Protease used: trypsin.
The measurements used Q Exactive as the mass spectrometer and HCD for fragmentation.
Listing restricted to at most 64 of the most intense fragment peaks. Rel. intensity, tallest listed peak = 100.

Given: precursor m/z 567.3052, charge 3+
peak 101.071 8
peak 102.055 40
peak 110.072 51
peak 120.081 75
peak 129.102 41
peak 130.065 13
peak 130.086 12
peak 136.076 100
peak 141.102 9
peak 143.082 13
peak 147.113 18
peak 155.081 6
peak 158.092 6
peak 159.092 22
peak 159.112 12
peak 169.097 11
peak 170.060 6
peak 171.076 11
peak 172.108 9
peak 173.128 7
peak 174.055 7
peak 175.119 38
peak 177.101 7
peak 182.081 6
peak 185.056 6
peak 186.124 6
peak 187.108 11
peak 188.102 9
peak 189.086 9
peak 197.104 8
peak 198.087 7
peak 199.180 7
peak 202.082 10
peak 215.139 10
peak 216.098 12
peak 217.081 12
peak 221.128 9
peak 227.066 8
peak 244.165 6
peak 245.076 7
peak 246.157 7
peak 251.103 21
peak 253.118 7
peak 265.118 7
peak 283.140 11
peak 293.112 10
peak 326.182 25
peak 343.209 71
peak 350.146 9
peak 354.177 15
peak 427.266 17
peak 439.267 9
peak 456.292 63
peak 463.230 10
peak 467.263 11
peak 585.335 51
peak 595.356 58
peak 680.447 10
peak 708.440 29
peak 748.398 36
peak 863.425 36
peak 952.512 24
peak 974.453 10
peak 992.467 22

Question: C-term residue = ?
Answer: Arginine (R)

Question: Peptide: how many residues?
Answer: The peptide has 16 residues.

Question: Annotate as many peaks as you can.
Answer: 102.055 -> Imm-E | 136.076 -> Imm-Y | 141.102 -> internal PA-CO | 155.081 -> internal GP | 158.092 -> y1-NH3 | 169.097 -> internal PA | 172.108 -> y3++ | 175.119 -> y1 | 217.081 -> internal ED-CO | 227.066 -> internal ED-H2O | 245.076 -> internal ED | 246.157 -> y2 | 265.118 -> internal YE-CO | 283.140 -> internal AGGP | 293.112 -> internal YE | 326.182 -> y3-NH3 | 343.209 -> y3 | 427.266 -> b5 | 439.267 -> y4-NH3 | 456.292 -> y4 | 463.230 -> y13+++ | 585.335 -> y5 | 595.356 -> b7 | 680.447 -> a8 | 708.440 -> b8 | 748.398 -> y6 | 863.425 -> y7 | 952.512 -> b10 | 974.453 -> y8-H2O | 992.467 -> y8

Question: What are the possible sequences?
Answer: {"KLAGGPAIEDYELPAR": "99%"}